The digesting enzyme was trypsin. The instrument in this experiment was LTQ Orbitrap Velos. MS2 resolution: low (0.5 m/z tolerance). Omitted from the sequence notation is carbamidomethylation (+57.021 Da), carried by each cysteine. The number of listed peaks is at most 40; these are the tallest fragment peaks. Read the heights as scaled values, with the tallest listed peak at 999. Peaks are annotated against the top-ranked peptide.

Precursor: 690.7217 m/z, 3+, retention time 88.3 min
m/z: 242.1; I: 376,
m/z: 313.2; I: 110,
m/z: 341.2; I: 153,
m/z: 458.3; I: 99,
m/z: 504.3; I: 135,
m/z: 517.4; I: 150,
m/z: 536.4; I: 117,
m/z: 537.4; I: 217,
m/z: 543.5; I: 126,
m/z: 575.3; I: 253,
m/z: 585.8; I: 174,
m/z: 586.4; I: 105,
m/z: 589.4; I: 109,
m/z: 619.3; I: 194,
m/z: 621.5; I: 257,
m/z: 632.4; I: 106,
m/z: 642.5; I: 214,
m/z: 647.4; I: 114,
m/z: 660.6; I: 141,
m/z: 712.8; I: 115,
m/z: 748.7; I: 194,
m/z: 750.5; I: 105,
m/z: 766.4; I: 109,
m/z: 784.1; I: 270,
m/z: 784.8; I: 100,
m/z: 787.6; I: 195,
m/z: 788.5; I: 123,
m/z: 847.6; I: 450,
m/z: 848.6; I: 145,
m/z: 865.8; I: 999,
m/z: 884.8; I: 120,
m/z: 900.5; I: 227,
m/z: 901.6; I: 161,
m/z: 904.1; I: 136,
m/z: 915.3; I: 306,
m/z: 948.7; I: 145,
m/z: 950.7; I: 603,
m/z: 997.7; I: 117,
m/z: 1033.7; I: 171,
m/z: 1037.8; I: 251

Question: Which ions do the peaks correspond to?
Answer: 458.3 y4; 621.5 y5; 750.5 y6; 847.6 y7; 1033.7 y8; 585.8 y9++; 642.5 y10++; 748.7 y12++; 784.1 y13++; 865.8 y14++; 915.3 y15++; 950.7 y16++; 242.1 b3; 341.2 b4; 504.3 b5; 575.3 b6; 787.6 b8; 900.5 b9; 1037.8 b10; 948.7 b17++; 313.2 a4; 788.5 b8 isotope; 848.6 y7 isotope; 901.6 b9 isotope

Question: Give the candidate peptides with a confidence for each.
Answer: GLAVYAIVLHWPEYGILR (0.99)

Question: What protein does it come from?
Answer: UDP-N-acetylglucosamine 4-epimerase (JEQ12_010107, A0A836AP42), residues 67 to 84 (not unique: other genes encoding it, 1).

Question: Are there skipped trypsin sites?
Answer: Zero.

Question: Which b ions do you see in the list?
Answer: b3, b4, b5, b6, b8, b9, b10 and b17.